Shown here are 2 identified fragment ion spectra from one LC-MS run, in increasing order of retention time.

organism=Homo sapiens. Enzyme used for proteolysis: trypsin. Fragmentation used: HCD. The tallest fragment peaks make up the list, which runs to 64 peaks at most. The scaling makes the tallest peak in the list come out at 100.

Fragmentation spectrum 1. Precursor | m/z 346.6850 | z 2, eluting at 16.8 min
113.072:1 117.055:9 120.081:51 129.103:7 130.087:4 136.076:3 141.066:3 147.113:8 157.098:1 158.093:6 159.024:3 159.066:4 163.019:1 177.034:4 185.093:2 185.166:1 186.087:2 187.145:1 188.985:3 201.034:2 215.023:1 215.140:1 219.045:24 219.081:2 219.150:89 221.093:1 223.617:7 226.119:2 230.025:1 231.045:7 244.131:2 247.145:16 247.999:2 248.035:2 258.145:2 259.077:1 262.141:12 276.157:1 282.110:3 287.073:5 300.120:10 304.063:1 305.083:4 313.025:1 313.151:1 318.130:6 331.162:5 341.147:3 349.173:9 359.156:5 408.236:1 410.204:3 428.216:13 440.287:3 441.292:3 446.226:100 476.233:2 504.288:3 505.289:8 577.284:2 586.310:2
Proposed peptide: FVPSDK
Posterior probability: 85%
Runners-up: another sequence or form (15%)
Chemical formula: C32H49N7O10
Monoisotopic mass: 691.3541 Da
Error: +2.0 ppm
Bond coverage: 4 of 5
Neutral mass: 691.355 Da
Matched peaks:
446.226  y4
219.150  a2
120.081  imm F
247.145  b2
428.216  y4-H2O
262.141  y2
300.120  int. PSD
349.173  y3
147.113  y1
223.617  y4^2+
129.103  y1-H2O
331.162  y3-H2O
130.087  y1-NH3
282.110  int. PSD-H2O
244.131  y2-H2O
185.093  int. PS
157.098  int. PS-CO

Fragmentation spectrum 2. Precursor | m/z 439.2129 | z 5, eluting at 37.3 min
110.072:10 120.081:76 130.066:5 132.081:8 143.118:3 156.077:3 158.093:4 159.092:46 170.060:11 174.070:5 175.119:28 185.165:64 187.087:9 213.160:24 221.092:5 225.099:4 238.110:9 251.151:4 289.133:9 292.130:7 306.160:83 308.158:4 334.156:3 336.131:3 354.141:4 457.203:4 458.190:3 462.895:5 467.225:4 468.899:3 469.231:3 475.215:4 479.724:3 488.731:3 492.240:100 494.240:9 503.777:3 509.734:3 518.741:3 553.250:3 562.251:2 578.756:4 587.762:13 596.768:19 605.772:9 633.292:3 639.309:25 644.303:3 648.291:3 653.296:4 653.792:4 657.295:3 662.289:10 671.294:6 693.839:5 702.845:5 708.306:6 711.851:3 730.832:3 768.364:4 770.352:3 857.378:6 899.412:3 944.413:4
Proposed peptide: VLTN(deam)HIHTGHHSSMFWMR
Posterior probability: 90%
Runners-up: nothing close
Chemical formula: C97H142N30O25S2
Monoisotopic mass: 2191.0204 Da
Error: +3.5 ppm
Bond coverage: 8 of 17
Neutral mass: 2191.028 Da
Matched peaks:
492.240  y3
306.160  y2
120.081  imm F
185.165  a2
159.092  imm W
175.119  y1
639.309  y4
213.160  b2
110.072  imm H
289.133  y2-NH3
238.110  y3-NH3^2+
857.378  y6
702.845  b13-H2O^2+
225.099  int. HS
158.093  y1-NH3
354.141  int. TN(deam)H
475.215  y3-NH3
768.364  b14-H2O^2+
467.225  int. LTN(deam)H
944.413  y7
251.151  int. HI
770.352  y5
334.156  int. FW
336.131  int. TN(deam)H-H2O
711.851  b13^2+